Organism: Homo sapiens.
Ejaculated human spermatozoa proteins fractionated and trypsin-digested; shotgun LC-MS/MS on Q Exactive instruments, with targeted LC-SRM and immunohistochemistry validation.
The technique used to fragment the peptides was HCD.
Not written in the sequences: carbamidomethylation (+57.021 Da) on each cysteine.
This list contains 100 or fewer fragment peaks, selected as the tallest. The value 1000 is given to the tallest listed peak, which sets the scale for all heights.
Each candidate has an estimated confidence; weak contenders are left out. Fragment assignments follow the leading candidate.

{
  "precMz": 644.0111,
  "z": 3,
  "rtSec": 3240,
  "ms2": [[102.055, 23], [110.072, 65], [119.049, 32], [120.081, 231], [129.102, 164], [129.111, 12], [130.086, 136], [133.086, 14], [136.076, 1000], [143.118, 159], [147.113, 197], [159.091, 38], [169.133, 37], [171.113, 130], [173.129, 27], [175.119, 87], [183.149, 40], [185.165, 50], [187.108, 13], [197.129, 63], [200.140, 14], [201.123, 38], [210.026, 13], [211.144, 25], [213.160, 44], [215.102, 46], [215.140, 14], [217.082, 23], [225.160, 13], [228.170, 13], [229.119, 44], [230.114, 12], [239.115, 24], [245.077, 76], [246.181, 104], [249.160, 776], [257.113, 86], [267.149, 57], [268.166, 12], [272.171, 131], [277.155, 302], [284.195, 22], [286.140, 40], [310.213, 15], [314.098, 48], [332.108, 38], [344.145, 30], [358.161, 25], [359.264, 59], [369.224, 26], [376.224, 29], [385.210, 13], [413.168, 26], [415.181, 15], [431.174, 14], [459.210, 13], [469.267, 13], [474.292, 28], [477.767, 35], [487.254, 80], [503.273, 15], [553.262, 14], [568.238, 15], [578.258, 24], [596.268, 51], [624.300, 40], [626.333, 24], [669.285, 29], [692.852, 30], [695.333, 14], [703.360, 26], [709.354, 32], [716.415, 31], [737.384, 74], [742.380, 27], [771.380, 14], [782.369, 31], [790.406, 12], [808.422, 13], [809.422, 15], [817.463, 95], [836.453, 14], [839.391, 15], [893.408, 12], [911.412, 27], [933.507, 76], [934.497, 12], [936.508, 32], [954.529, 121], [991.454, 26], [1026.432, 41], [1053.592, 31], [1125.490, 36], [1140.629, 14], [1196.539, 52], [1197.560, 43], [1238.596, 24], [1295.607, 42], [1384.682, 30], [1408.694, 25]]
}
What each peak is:
147.113	y1 +K
246.181	y2 +V
359.264	y3 +I
474.292	y4 +D
716.415	y6 +LE
817.463	y7 +T
954.529	y8 +H
477.767	y8(2+)
1053.592	y9 +V
1140.629	y10 +S
1384.682	y12 +DE
692.852	y12(2+)
742.380	y13(2+) +V
277.155	b2 +YL
376.224	b3 +V
790.406	b7
129.102	y1-H2O
130.086	y1-NH3
228.170	y2-H2O
936.508	y8-H2O
626.333	y11-H2O(2+)
249.160	a2
143.118	internal VA-CO
171.113	internal VA
185.165	internal LV-CO
187.108	internal SV
197.129	internal TL-H2O
201.123	internal DI-CO
213.160	internal LV
215.102	internal VD
215.140	internal TL
217.082	internal ES
229.119	internal DI
239.115	internal HT
245.077	internal DE
284.195	internal LVA
286.140	internal AVD
314.098	internal DES-H2O
332.108	internal DES
344.145	internal VDE
358.161	internal LED
385.210	internal VAVD
415.181	internal AVDE
431.174	internal VDES
459.210	internal TLED
102.055	Imm-E
110.072	Imm-H
136.076	Imm-Y
Sequence: YLVAVDESVHTLEDIVK (0.99)
Modified residues: none
Formula: C87H140N20O29
Precursor error: +1.0 ppm
Cleavages seen: 13 of 16
Source protein: Adenylate kinase 7 (AK7, Q96M32)
Neutral mass: 1929.011 Da